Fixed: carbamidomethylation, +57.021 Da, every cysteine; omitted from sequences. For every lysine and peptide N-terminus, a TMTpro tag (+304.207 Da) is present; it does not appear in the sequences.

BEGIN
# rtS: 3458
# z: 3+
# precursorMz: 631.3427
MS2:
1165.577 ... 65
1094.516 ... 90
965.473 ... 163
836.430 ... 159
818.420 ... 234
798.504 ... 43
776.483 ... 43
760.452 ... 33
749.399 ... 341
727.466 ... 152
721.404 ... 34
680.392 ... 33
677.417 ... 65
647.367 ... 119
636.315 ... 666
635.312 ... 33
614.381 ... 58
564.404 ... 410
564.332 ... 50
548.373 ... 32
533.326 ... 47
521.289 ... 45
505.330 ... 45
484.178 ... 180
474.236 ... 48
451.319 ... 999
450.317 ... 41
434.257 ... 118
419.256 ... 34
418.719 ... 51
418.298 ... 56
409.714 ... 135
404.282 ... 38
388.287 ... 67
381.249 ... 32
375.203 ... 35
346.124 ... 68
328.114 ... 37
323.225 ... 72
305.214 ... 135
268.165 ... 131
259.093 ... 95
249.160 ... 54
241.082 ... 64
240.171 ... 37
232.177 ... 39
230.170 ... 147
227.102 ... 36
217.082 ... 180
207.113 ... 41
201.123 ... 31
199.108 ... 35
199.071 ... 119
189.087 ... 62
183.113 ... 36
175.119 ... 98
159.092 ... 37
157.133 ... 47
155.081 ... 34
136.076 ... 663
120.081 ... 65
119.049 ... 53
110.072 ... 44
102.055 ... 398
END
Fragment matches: 451.319: y1 +K; 564.404: y2 +I; 727.466: y3 +Y; 798.504: y4 +A; 434.257: b1 +E; 521.289: b2 +S; 636.315: b3 +D; 749.399: b4 +I; 836.430: b5 +S; 965.473: b6 +E; 1094.516: b7 +E; 818.420: b5-18; 721.404: a4; 183.113: internal IS-18; 189.087: internal SE-28; 199.071: internal SE-18; 201.123: internal IS; 217.082: internal SE; 241.082: internal EE-18; 259.093: internal EE; 328.114: internal SEE-18; 346.124: internal SEE; 102.055: immonium E; 136.076: immonium Y; 305.214: tag ion
Proposed sequence: ESDISEEAYIK (very strong)
Mods: only the fixed ones | Molecular formula: C71[13C]14H136N14[15N]4O29 | Calculated monoisotopic mass: 1891.0072 Da | Mass error: -0.5 ppm | Bond coverage: 10 of 10 | Measured neutral mass: 1891.006 Da

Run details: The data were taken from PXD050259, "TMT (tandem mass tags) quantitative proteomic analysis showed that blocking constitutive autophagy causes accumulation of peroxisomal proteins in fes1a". This one is from Arabidopsis thaliana. Conditions of this sample: material: seedlings; medium: MS solid medium. Protease for the digest: trypsin. Fragment spectra were generated by HCD and measured on Q Exactive HF.